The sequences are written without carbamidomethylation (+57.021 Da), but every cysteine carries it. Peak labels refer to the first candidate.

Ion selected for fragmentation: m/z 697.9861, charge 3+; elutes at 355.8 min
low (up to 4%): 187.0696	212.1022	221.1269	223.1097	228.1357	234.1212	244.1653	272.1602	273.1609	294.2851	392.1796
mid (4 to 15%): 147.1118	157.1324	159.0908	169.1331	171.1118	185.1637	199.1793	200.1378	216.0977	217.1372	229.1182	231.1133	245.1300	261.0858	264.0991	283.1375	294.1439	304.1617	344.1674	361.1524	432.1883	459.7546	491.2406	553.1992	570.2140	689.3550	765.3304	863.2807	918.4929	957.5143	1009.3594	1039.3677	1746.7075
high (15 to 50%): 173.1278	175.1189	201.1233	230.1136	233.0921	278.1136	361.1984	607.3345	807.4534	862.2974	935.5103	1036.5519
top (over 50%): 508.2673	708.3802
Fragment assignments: imm(W) = 159.0908; internal VT-CO = 173.1278; y1 = 175.1189; internal AD = 187.0696; internal QV-CO = 200.1378; internal VT = 201.1233; internal TQ-H2O = 212.1022; internal NT = 216.0977; internal QV = 228.1357; internal TQ = 230.1136; b2-NH3 = 261.0858; b2 = 278.1136; b3-H2O = 361.1524; y2 = 361.1984; b4-H2O = 432.1883; y3-NH3 = 491.2406; y3 = 508.2673; y4 = 607.3345; y5 = 708.3802; y6 = 807.4534; y7 = 935.5103; y8 = 1036.5519; b9-NH3 = 1039.3677
Putative peptide: YNTADDDNFTQVTVFWR - almost certain
Precursor mass error: +1.5 ppm
Matched intensity: 71%
Bond coverage: 9 of 16
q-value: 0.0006
Source protein: Catalase (TRIADDRAFT_63434, B3SC13)
Location: 431-447
Measured neutral mass: 2090.936 Da
Order taken from the database: Y1-N2, T3-F9

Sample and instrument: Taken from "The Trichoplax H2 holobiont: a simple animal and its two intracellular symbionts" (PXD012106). organism=Trichoplax sp. H2. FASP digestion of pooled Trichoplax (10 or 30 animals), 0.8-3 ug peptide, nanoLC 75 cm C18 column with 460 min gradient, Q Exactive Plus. Experimental condition: material: whole animals. Digestion protease: trypsin. Fragmented by HCD.